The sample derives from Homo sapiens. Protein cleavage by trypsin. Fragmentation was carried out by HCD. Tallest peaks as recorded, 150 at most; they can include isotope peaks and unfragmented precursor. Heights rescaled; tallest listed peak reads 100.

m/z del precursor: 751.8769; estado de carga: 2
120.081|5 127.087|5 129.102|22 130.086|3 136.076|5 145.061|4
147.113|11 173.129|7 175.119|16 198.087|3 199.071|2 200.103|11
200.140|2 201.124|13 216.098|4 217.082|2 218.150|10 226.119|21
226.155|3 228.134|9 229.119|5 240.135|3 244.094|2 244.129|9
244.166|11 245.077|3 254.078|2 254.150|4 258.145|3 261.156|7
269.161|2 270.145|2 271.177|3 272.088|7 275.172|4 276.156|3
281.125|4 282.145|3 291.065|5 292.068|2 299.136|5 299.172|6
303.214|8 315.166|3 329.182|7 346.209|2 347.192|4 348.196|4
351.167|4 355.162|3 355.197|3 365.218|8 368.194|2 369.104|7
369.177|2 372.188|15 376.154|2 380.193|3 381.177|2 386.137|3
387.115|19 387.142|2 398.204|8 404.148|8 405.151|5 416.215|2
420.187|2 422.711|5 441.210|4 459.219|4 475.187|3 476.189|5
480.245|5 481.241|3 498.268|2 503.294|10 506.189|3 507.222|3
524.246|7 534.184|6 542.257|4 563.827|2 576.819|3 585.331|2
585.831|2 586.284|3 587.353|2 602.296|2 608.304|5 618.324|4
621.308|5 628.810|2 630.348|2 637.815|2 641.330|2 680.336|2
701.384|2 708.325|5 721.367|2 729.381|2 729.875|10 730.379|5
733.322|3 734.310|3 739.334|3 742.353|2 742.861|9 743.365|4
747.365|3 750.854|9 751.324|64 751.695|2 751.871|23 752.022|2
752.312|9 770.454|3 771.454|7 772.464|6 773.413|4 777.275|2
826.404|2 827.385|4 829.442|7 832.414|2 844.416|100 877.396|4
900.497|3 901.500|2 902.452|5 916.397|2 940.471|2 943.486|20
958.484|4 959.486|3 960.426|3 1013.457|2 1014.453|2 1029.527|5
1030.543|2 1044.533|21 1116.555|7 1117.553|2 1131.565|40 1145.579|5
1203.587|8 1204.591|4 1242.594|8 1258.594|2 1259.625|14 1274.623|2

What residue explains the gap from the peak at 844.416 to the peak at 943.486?
Between the peaks lies a gap of 99.070, matching valine (V), for which the residue mass is 99.068.

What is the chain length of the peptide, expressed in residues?
Length: 13 residues.

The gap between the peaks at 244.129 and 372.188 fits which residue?
The two peaks differ by 128.059; this matches glutamine (Q), residue mass 128.059.

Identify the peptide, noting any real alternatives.
(+43.01)-TVQSTVPEDAEKR - very high, 99%

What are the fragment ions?
145.061 = b1, 173.129 = internal-TV-CO, 175.119 = y1, 198.087 = internal-QS-H2O, 200.140 = internal-VQ-CO, 201.124 = internal-TV, 216.098 = internal-QS, 217.082 = internal-ED-CO, 226.119 = b2-H2O, 228.134 = internal-VQ, 240.135 = internal-EK-H2O, 244.129 = b2, 245.077 = internal-ED, 258.145 = internal-EK, 303.214 = y2, 315.166 = internal-VQS, 329.182 = internal-AEK, 355.162 = b3-NH3, 372.188 = b3, 416.215 = internal-VQST, 422.711 = y7²⁺, 441.210 = b4-H2O, 459.219 = b4, 503.294 = y4, 542.257 = b5-H2O, 618.324 = y5, 621.308 = y11-H2O²⁺, 641.330 = b6-H2O, 747.365 = y6, 826.404 = y7-H2O, 827.385 = y7-NH3, 844.416 = y7, 943.486 = y8, 1044.533 = y9, 1131.565 = y10, 1242.594 = y11-NH3, 1259.625 = y11

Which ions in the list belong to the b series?
b1, b2, b3 and b4.

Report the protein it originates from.
Dedicator of cytokinesis protein 11 (DOCK11, Q5JSL3), residues 83 to 95.